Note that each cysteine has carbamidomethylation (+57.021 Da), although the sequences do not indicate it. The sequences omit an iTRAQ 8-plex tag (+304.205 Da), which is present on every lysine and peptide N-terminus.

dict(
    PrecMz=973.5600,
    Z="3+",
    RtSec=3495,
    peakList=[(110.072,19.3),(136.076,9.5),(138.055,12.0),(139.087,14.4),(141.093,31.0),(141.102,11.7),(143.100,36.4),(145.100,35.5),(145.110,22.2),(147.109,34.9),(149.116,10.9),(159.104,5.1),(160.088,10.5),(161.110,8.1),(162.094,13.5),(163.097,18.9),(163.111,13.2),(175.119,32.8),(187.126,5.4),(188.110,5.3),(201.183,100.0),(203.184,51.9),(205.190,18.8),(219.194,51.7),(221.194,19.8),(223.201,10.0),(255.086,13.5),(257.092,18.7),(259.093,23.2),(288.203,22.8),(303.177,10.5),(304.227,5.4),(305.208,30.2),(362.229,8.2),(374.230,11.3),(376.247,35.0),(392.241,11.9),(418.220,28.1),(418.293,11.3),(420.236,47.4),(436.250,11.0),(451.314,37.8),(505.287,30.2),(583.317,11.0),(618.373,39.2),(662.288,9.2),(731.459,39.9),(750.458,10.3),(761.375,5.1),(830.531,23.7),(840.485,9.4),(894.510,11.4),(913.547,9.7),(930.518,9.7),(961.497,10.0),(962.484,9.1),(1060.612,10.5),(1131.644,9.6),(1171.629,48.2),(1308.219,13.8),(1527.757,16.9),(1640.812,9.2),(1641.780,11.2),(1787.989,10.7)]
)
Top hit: AELLVTEAPSKPITVTVEEQR 0.99
Formula: C115[13C]14H220N32[15N]2O41
Mass error: -0.1 ppm
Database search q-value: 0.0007
Taxon: Homo sapiens
Order not fixed by the main ion series: T6-E7, P9-K11, P12-I13, T14-V15, T16-E19
Explained peaks:
175.119 → y1
303.177 → y2
376.247 → b1
505.287 → b2
618.373 → b3
731.459 → b4
761.375 → y6
830.531 → b5
894.510 → y13++
961.497 → y8
1060.612 → b7
1131.644 → b8
1171.629 → y10
1787.989 → y13

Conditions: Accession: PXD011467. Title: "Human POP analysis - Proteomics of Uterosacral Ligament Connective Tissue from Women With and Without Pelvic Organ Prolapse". This one is from Homo sapiens. Recorded for this sample: material: uterosacral ligament connective tissue. The protease used was trypsin. Instrument used: Q Exactive.